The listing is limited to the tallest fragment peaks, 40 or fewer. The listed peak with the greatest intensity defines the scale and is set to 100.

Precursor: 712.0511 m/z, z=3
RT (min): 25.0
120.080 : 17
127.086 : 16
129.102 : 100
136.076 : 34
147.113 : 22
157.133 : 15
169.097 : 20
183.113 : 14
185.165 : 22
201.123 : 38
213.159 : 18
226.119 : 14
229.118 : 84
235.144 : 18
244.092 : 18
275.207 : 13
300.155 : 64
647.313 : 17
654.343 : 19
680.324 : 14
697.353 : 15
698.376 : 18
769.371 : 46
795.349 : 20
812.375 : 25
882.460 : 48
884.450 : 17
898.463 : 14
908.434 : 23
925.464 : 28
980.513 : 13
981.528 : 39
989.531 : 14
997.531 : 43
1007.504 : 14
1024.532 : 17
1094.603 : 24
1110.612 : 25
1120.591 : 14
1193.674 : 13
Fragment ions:
- y1, 147.113
- y2, 275.207
- y5, 654.343
- y6, 769.371
- y7, 882.460
- y8, 981.528
- y9, 1094.603
- y10, 1193.674
- b2, 229.118
- b3, 300.155
- y1-H2O, 129.102
- a2, 201.123
- internal VL-CO, 185.165
- internal VL, 213.159
- internal NE, 244.092
- immonium Y, 136.076
What it could be:
  IDALNENK[Carbamyl]VLVLDTDYKK (0.75)
  IDALNENKVLVLDTDYK[Carbamyl]K (0.05)
Too few site-determining ions to place the modification firmly.
Organism: Bos taurus
Measured neutral mass: 2133.131 Da

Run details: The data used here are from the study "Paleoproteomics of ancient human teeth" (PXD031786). In terms of species, the sample is from Homo sapiens. Experimental condition: material: ancient tooth. Protease: trypsin. The instrument in this experiment was Orbitrap Exploris 480.